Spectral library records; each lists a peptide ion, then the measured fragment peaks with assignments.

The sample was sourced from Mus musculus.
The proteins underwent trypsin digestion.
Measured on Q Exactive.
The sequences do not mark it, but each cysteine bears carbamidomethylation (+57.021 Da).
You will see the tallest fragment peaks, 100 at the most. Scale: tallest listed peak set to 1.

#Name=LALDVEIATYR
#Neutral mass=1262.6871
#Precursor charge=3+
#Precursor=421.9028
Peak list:
mz 149.023 abund 0.043
mz 157.134 abund 0.243 (a2+)
mz 158.093 abund 0.062 (y1-NH3+)
mz 166.145 abund 0.041
mz 167.407 abund 0.044
mz 173.128 abund 0.058
mz 175.119 abund 0.411 (y1+)
mz 185.129 abund 0.282 (b2+)
mz 187.107 abund 0.106 (DV-CO internal)
mz 201.123 abund 0.048 (LD-CO internal)
mz 215.102 abund 0.076 (DV internal)
mz 229.118 abund 0.091 (LD internal)
mz 237.123 abund 0.115
mz 239.175 abund 0.051
mz 300.156 abund 0.106 (ALD internal)
mz 321.156 abund 0.093 (y2-NH3+)
mz 328.186 abund 0.074 (LDV internal)
mz 338.182 abund 0.110 (y2+)
mz 399.224 abund 0.067 (ALDV internal)
mz 413.239 abund 0.105 (b4+)
mz 439.230 abund 0.533 (y3+)
mz 457.227 abund 0.112 (LDVE internal)
mz 472.289 abund 0.083
mz 492.255 abund 0.206 (y4-H2O+)
mz 510.267 abund 1.000 (y4+)
mz 623.351 abund 0.381 (y5+)
mz 641.351 abund 0.074 (b6+)
Match probability: 95%
Not ruled out: LGLDIEIATYR (5%)

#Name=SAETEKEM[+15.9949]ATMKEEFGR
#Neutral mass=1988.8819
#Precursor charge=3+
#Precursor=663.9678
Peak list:
mz 131.082 abund 0.717 (a2+)
mz 139.801 abund 0.088
mz 159.077 abund 0.516 (b2+)
mz 175.120 abund 0.149 (y1+)
mz 183.727 abund 0.112
mz 188.895 abund 0.099
mz 192.397 abund 0.103
mz 226.210 abund 0.105
mz 288.120 abund 0.157 (b3+)
mz 379.209 abund 0.179 (y3+)
mz 410.674 abund 0.162
mz 419.186 abund 0.732
mz 508.254 abund 0.453 (y4+)
mz 613.626 abund 0.184
mz 635.624 abund 0.174
mz 637.298 abund 1.000 (y5+)
mz 642.972 abund 0.498
mz 765.392 abund 0.555 (y6+)
mz 851.894 abund 0.209 (y14++)
mz 853.397 abund 0.172
mz 896.434 abund 0.455 (y7+)
Match probability: 98%

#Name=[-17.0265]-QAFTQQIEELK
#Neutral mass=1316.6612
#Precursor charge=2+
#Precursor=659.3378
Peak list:
mz 130.086 abund 0.207 (y1-NH3+)
mz 136.076 abund 0.097
mz 147.113 abund 0.627 (y1+)
mz 212.103 abund 0.155 (TQ-H2O internal)
mz 221.128 abund 0.257 (FT-CO internal)
mz 230.113 abund 0.759 (TQ internal)
mz 231.113 abund 0.611 (FT-H2O internal)
mz 239.113 abund 0.134
mz 240.098 abund 0.188
mz 242.149 abund 0.146 (QI internal)
mz 249.124 abund 0.287 (FT internal)
mz 257.124 abund 0.140 (QQ internal)
mz 259.093 abund 0.263 (EE internal)
mz 260.197 abund 0.759 (y2+)
mz 330.145 abund 0.152 (b3+)
mz 344.127 abund 0.161
mz 353.183 abund 0.158
mz 371.230 abund 0.244 (y3-H2O+)
mz 372.177 abund 0.467 (IEE internal)
mz 389.239 abund 0.472 (y3+)
mz 413.182 abund 0.637 (b4-H2O+)
mz 431.192 abund 0.699 (b4+)
mz 443.229 abund 0.161
mz 500.235 abund 0.222 (QIEE internal)
mz 500.270 abund 0.263 (y4-H2O+)
mz 518.282 abund 0.908 (y4+)
mz 559.251 abund 0.213 (b5+)
mz 631.365 abund 0.582 (y5+)
mz 687.309 abund 0.195 (b6+)
mz 741.421 abund 0.440
mz 742.400 abund 0.782 (y6-NH3+)
mz 759.426 abund 1.000 (y6+)
mz 870.458 abund 0.531 (y7-NH3+)
mz 887.486 abund 0.470 (y7+)
mz 925.506 abund 0.506
mz 988.528 abund 0.414 (y8+)
mz 1120.543 abund 0.241
mz 1262.607 abund 0.210
Match probability: 99%